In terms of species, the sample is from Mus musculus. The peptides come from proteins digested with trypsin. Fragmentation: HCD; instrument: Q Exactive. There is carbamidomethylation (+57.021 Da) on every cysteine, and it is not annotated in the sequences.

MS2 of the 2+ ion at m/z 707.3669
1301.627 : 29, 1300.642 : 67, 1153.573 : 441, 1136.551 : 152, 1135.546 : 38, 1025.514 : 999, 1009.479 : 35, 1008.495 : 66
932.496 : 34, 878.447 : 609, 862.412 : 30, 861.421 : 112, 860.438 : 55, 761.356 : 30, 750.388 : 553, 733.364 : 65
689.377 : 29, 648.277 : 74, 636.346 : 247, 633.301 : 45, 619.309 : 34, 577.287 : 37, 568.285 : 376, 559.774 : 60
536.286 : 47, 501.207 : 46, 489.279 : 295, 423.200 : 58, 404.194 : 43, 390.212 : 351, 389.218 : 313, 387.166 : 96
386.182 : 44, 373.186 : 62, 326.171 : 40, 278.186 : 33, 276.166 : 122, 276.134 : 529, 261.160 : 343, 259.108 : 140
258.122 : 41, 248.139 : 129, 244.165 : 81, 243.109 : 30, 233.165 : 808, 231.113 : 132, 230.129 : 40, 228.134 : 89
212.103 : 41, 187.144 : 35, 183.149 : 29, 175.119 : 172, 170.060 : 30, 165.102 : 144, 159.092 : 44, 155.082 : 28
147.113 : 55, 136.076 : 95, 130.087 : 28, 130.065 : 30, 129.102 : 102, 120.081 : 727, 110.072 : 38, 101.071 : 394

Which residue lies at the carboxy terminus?
R, arginine.

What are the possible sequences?
IFQFQNFVNTR (almost certain)

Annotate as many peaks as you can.
y1 +R at 175.12, y2 +T at 276.17, y3 +N at 390.21, y4 +V at 489.28, y5 +F at 636.35, y6 +N at 750.39, y7 +Q at 878.45, y8 +F at 1025.51, y9 +Q at 1153.57, y9++ at 577.29, y10 +F at 1300.64, b2 +IF at 261.16, b3 +Q at 389.22, b4 +F at 536.29, y3-NH3 at 373.19, y6-NH3 at 733.36, y7-H2O at 860.44, y7-NH3 at 861.42, y8-NH3 at 1008.50, y9-NH3 at 1136.55, y9-H2O++ at 568.29, b6-NH3 at 761.36, a2 at 233.17, QN internal at 243.11, FQ-CO internal at 248.14, FQ internal at 276.13, QFQ internal at 404.19, FQF internal at 423.20, immonium Q at 101.07, immonium F at 120.08